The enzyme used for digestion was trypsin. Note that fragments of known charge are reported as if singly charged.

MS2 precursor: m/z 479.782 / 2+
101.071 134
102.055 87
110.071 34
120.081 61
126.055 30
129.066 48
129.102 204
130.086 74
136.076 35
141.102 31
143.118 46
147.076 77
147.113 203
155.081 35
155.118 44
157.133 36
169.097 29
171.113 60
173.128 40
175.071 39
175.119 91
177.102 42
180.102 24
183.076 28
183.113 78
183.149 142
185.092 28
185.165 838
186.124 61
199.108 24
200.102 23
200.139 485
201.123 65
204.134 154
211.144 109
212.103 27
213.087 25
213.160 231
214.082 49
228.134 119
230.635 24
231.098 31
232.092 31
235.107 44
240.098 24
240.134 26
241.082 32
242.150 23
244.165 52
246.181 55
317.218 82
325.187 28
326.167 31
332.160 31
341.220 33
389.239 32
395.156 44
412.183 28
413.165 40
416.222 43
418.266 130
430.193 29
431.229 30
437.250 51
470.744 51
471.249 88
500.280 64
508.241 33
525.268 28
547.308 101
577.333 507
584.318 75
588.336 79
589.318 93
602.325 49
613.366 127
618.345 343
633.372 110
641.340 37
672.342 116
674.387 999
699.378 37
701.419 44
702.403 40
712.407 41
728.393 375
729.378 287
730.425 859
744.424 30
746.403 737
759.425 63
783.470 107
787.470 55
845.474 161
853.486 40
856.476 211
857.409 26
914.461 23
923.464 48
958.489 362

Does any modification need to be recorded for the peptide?
None.

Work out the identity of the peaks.
147.11,y1
204.13,y2
317.22,y3
418.27,y4
547.31,y5
618.35,y6
746.40,y7
845.47,y8
213.16,b2
341.22,b3
129.10,y1-H2O
130.09,y1-NH3
186.12,y2-H2O
201.12,y4-NH3(2+)
728.39,y7-H2O
729.38,y7-NH3
185.17,a2
430.19,internal-QAET
101.07,Imm-Q
102.06,Imm-E

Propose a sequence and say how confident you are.
LVQAETLGK - 99%

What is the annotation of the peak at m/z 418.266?
The ion at m/z 418.266 is y4, corresponding to the last 4 residues (TLGK), charge 1+.

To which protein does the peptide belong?
Uncharacterized protein LOC104238459 (LOC104238459, A0A1U7XGB7, Nicotiana sylvestris), residues 360 to 368 (not unique: other genes encoding it, 2).

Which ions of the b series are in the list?
b2 and b3.